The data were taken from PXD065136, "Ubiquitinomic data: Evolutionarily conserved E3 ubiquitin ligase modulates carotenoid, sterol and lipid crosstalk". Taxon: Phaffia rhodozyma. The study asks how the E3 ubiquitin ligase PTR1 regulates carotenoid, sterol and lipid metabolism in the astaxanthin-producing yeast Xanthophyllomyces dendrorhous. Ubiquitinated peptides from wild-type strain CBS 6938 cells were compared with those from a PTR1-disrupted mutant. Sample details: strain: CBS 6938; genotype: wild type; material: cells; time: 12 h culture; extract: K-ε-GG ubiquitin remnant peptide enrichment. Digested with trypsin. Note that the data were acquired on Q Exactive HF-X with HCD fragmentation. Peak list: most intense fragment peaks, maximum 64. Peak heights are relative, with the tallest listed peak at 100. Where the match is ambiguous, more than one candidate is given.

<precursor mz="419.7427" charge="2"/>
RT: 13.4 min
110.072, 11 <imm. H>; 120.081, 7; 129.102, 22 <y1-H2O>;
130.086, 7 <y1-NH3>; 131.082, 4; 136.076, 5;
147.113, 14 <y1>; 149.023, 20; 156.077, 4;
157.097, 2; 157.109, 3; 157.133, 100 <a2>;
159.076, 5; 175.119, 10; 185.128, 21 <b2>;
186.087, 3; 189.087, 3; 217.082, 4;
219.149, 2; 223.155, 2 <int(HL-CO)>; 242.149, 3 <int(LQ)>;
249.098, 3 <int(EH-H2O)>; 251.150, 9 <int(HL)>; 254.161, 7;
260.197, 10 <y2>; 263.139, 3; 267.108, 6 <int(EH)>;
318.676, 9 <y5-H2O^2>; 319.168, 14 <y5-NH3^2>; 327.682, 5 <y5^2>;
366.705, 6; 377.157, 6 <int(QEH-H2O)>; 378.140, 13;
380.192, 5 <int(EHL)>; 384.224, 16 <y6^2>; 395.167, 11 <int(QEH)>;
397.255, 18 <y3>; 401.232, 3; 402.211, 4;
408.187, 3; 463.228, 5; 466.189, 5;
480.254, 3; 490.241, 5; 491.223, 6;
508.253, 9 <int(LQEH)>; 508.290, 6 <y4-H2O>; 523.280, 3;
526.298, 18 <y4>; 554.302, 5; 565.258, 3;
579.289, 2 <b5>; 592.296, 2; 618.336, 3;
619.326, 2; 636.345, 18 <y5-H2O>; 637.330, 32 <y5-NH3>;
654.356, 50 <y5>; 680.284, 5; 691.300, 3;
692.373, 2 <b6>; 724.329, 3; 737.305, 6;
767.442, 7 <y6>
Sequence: ALQEHLK (99%)
Chemical formula: C37H63N11O11; Theoretical neutral mass: 837.4709 Da; Explained intensity: 72%; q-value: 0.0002; Source protein: Molecular co-chaperone STI1 (A0A0F7SZ19); Location: 555-561; Protein's organism: Phaffia rhodozyma; Order taken from the database: none